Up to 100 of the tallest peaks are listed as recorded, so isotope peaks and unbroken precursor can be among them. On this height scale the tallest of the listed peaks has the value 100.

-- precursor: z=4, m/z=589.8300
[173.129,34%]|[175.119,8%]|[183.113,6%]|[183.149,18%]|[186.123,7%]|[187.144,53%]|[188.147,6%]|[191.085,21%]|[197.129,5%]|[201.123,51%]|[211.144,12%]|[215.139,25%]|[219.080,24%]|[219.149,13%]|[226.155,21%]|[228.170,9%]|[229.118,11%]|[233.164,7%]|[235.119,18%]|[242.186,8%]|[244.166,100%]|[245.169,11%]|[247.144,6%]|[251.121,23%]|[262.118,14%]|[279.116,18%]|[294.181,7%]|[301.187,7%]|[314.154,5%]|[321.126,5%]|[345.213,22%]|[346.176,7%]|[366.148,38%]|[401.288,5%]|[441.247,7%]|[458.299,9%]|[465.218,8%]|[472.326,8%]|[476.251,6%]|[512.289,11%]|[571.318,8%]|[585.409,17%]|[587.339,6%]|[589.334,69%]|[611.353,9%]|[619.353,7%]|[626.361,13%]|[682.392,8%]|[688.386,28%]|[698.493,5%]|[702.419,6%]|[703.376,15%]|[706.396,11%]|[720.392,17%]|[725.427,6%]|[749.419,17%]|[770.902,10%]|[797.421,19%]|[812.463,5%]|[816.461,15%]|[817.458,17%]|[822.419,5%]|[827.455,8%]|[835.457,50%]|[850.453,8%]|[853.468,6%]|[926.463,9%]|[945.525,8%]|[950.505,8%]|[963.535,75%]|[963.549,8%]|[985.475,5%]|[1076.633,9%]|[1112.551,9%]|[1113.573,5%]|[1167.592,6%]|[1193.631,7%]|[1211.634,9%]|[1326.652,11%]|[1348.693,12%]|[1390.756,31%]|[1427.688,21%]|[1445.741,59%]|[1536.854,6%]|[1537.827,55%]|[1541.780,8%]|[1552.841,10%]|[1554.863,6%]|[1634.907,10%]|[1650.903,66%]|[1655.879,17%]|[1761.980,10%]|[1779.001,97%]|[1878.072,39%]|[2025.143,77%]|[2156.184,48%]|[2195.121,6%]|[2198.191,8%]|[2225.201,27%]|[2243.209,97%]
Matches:
  ISMFVKLFGQELKFTEITPK 99%
Modified residues: none
Elemental formula: C112H178N24O29S
Monoisotopic mass: 2355.2912 Da
Share of listed intensity explained: 61%
Backbone bonds with an ion: 17 of 19
Taxon: Nematostella vectensis
Precursor neutral mass: 2355.291 Da
Residues whose order the peaks leave open: Q10-E11, P19-K20
Marked peaks:
y2+ 244.166
y19+ 2243.209
y15+ 1779.001
y17+ 2025.143
y14+ 1650.903
y13+ 1537.827
internal-IT-CO 187.144
b2+ 201.123
y7+ 835.457
y18+ 2156.184
y16+ 1878.072
internal-SMF 366.148
a2+ 173.129
y12+ 1390.756
y6+ 688.386
y19-H2O+ 2225.201
internal-IT 215.139
internal-SM 219.080
internal-MF-CO 251.121
y3+ 345.213
y2-H2O+ 226.155
internal-SM-CO 191.085
internal-MF 279.116
internal-FV-CO 219.149
b9++ 512.289
y2+ M+1 245.169
b6+ 706.396
y15-NH3+ 1761.980
y9+ 1076.633
y4+ 458.299
internal-VK 228.170
internal-KL 242.186
internal-SMFV 465.218
y8+ 963.549
y5+ 587.339
internal-IT-CO M+1 188.147
internal-FV 247.144
b2-H2O+ 183.113
b3-H2O+ 314.154
internal-IT-H2O 197.129

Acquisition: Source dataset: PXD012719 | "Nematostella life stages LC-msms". Sampled organism(s): Nematostella vectensis. Protein digestion was performed with trypsin. The experiment used Q Exactive as its mass spectrometer. The software merged each recognised isotope cluster into one peak at charge 1.